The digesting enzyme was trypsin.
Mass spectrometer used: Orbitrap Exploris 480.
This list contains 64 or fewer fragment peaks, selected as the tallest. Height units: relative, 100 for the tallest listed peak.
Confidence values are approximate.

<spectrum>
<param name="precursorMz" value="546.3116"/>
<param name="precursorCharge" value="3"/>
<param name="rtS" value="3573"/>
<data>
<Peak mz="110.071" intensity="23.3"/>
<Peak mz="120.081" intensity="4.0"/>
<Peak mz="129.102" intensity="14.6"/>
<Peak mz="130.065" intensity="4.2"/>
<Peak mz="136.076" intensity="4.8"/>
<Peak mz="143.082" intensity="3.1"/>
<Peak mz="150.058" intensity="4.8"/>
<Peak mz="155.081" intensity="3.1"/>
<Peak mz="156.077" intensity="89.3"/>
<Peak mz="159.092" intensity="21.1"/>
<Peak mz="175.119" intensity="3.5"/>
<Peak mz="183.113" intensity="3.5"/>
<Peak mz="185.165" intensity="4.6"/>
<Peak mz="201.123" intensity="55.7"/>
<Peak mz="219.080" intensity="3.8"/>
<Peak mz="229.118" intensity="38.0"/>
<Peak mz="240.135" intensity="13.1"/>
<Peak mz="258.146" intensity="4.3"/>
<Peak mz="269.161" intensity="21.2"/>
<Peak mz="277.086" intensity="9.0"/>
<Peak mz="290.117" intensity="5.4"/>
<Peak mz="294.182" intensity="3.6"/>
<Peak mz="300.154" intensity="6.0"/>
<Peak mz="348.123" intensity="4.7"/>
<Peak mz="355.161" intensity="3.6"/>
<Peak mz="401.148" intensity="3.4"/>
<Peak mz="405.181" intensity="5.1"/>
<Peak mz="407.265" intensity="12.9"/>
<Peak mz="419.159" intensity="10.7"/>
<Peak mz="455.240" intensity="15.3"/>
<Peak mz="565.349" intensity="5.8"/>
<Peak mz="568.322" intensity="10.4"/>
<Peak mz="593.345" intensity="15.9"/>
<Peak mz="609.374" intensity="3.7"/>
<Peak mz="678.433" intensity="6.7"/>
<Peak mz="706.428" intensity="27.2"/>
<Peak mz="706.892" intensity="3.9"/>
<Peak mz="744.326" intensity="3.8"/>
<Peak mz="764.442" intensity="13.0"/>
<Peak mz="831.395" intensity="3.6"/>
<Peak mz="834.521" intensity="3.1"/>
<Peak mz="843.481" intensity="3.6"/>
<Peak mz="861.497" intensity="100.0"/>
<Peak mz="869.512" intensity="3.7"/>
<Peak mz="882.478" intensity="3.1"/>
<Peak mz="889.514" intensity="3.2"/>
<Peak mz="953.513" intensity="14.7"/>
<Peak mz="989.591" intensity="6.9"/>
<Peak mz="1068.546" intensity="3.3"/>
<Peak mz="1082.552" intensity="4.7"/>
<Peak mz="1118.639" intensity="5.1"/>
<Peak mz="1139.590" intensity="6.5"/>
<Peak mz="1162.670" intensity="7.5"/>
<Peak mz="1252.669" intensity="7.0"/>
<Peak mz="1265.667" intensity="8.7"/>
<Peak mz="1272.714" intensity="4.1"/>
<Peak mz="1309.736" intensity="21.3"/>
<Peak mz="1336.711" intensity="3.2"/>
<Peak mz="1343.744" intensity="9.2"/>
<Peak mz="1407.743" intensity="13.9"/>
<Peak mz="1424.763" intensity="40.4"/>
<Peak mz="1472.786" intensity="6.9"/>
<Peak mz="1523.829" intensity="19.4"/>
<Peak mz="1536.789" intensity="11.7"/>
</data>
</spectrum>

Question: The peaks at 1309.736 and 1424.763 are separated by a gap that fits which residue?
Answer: Spacing 115.027 -> aspartate (D), residue mass 115.027.

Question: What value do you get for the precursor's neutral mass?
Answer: 1635.913 Da, the result of (m/z minus 1.00728) times 3.

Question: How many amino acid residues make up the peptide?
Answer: It contains 13 residues.

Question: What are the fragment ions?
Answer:
  175.119 y1 +R
  869.512 y7
  1162.670 y9 +HR
  1309.736 y10 +F
  1424.763 y11 +D
  1523.829 y12 +V
  1407.743 y11-NH3
  185.165 a2
  110.071 imm(H)
  120.081 imm(F)

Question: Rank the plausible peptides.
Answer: IVDFHRPLLELER (very likely, 95%)

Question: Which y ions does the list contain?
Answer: y1, y7, y9, y10, y11 and y12.

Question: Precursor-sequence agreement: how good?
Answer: The error is +2.0 ppm, given a calculated m/z of 546.3105.

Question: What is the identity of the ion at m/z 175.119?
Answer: The ion at m/z 175.119 is y1, corresponding to the last residue (R), charge 1+.

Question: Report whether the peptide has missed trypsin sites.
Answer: No missed cleavages.